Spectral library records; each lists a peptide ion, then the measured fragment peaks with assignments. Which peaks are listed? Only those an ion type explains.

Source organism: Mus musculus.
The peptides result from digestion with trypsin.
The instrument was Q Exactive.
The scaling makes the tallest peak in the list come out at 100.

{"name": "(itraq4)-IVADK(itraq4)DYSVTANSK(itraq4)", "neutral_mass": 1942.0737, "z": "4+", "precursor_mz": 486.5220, "peaks": [[136.076,23,"imm(Y)"],[145.098,13,"internal TA-CO"],[145.108,51,"tag ion"],[173.092,5,"internal TA"],[230.198,15,"a1+"],[258.193,31,"b1+"],[291.215,45,"y1+"],[357.262,13,"b2+"],[360.236,9,"y2-H2O+"],[373.220,11,"y6-H2O++"],[378.247,55,"y2+"],[388.232,11,"internal DK(itraq4)"],[408.265,12,"b5++"],[428.299,6,"b3+"],[465.779,100,"b6++"],[474.281,8,"y3-H2O+"],[475.263,27,"y3-NH3+"],[492.290,45,"y3+"],[503.258,7,"internal DK(itraq4)D"],[543.327,14,"b4+"],[546.301,17,"y4-NH3+"],[547.311,40,"b7++"],[563.327,22,"y4+"],[574.296,6,"internal ADK(itraq4)D"],[581.822,63,"b8-H2O++"],[590.827,58,"b8++"],[631.355,7,"b9-H2O++"],[647.347,10,"y5-NH3+"],[664.377,14,"y5+"],[681.879,14,"b10-H2O++"]]}
Confidence in the match: 90%

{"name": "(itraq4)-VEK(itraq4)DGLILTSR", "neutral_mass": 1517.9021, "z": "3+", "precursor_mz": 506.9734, "peaks": [[145.109,57,"tag ion"],[158.092,13,"y1-NH3+"],[175.119,39,"y1+"],[216.182,10,"a1+"],[244.178,8,"b1+"],[245.124,16,"y2-NH3+"],[262.151,9,"y2+"],[323.212,13,"b3++"],[346.172,12,"y3-NH3+"],[363.198,26,"y3+"],[373.220,6,"b2+"],[380.726,100,"b4++"],[402.246,9,"internal EK(itraq4)"],[409.236,54,"b5++"],[459.256,9,"y4-NH3+"],[465.779,74,"b6++"],[476.283,60,"y4+"],[500.971,15,"p-H2O+++"],[517.274,8,"internal EK(itraq4)D"],[522.321,34,"b7++"],[573.852,32,"y9++"],[589.367,41,"y5+"],[629.368,20,"y10-H2O++"],[638.373,36,"y10++"],[702.449,7,"y6+"],[759.472,71,"y7+"],[817.468,14,"b5+"],[874.497,17,"y8+"],[902.558,11,"a6+"],[930.552,18,"b6+"]]}
Confidence in the match: 99%

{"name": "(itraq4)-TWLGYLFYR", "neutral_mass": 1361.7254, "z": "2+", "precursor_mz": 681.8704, "peaks": [[120.081,39,"imm(F)"],[136.076,33,"imm(Y)"],[145.108,40,"tag ion"],[158.092,10,"y1-NH3+"],[159.091,16,"imm(W)"],[175.119,85,"y1+"],[218.161,51,"a1+"],[246.156,65,"b1+"],[321.155,33,"y2-NH3+"],[334.176,41,"internal LGY"],[432.236,27,"b2+"],[545.326,21,"b3+"],[602.342,35,"b4+"],[761.397,20,"y5+"],[765.402,32,"b5+"],[818.420,100,"y6+"],[931.505,75,"y7+"],[1117.580,95,"y8+"]]}
Confidence in the match: 99%